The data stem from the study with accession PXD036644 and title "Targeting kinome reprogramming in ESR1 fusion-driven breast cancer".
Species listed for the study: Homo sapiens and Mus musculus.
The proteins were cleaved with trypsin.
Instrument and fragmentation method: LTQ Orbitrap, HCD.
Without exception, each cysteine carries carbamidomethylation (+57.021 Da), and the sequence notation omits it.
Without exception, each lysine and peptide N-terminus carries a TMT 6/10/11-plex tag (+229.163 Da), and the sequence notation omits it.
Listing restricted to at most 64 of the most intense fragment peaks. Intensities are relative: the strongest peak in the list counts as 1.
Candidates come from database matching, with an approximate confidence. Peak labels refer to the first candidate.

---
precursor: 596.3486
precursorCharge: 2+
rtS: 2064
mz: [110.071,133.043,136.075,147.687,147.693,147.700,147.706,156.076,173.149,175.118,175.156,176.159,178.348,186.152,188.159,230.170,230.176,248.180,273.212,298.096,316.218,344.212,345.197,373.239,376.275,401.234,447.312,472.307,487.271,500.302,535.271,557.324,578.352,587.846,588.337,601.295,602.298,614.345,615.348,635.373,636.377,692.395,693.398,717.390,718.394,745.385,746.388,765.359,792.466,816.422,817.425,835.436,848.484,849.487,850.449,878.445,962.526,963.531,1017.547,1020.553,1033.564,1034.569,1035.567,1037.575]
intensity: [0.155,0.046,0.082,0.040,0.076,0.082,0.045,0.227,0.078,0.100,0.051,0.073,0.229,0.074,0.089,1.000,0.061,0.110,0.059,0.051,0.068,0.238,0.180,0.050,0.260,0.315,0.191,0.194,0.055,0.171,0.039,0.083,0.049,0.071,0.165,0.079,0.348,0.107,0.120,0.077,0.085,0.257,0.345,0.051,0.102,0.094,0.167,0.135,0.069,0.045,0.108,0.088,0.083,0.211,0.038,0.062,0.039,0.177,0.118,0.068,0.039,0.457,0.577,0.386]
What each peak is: y1 +K at 376.275 | y2 +A at 447.312 | y3 +M at 578.352 | y4 +G at 635.373 | y5 +G at 692.395 | y7 +GV at 848.484 | b1 +N at 344.212 | b2 +G at 401.234 | b3 +V at 500.302 | b4 +G at 557.324 | b5 +G at 614.345 | b6 +M at 745.385 | b7 +A at 816.422 | a1 at 316.218 | a2 at 373.239 | a3 at 472.307 | a6 at 717.390 | cleaved tag at 230.170
Top candidate: NGVGGMAK
Reliability: very strong
Also possible: none
Modifications: only the fixed ones
Chemical formula: C45[13C]8H92N12[15N]2O14S
Calculated mass: 1190.6847 Da
Mass error: -1.7 ppm
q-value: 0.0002
Protein match: Desmoglein-2 (DSG2, Q14126)
Residues: 685-692
Stretches of unproven order: none